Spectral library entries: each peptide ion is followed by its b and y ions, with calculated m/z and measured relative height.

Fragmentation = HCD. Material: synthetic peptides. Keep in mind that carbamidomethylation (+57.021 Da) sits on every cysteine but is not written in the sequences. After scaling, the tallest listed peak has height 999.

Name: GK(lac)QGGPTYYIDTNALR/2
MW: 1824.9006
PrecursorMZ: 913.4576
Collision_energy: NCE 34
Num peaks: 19
175.12 739 y1+
258.14 999 b2+
288.20 134 y2+
359.24 96 y3+
386.20 215 b3+
443.22 86 b4+
473.28 95 y4+
500.25 83 b5+
574.33 876 y5+
689.36 437 y6+
698.35 47 b7+
802.44 414 y7+
826.40 33 b15++
965.51 538 y8+
1128.57 194 y9+
1229.62 64 y10+
1326.67 158 y11+
1383.69 67 y12+
1440.71 143 y13+

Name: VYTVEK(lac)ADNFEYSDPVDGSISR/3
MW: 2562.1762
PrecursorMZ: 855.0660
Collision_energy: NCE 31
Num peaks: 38
175.12 284 y1+
262.15 136 y2+
263.14 184 b2+
364.19 207 b3+
375.24 15 y3+
396.71 7 b6++
415.72 213 y8++
432.23 3 b7++
462.27 22 y4+
463.26 45 b4+
473.24 131 y9++
519.29 471 y5+
592.30 56 b5+
598.28 29 y11++
620.30 52 b10++
634.32 399 y6+
684.82 11 b11++
733.38 235 y7+
792.41 64 b6+
793.36 57 y14++
830.44 999 y8+
863.45 46 b7+
867.38 33 b14++
886.39 6 y16++
945.46 237 y9+
965.44 10 b16++
978.48 39 b8+
1032.50 303 y10+
1050.97 6 y18++
1051.47 4 b18++
1092.52 58 b9+
1151.52 28 b20++
1195.56 289 y11+
1239.59 111 b10+
1324.60 81 y12+
1368.63 13 b11+
1471.67 2 y13+
1771.78 12 y16+

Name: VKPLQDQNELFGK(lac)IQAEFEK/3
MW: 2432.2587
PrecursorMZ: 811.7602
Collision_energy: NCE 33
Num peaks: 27
147.11 310 y1+
228.17 238 b2+
276.16 145 y2+
312.16 47 y5++
423.22 316 y3+
432.73 30 y7++
526.77 88 b9++
532.78 62 y8++
552.27 209 y4+
561.30 30 y9++
623.30 499 y5+
681.39 63 b6+
691.37 83 y11++
751.36 569 y6+
809.45 69 b7+
864.45 814 y7+
923.49 115 b8+
1052.54 490 b9+
1064.56 197 y8+
1121.58 999 y9+
1165.62 234 b10+
1167.60 52 y19++
1268.65 579 y10+
1312.69 72 b11+
1369.71 77 b12+
1381.74 97 y11+
1569.83 44 b13+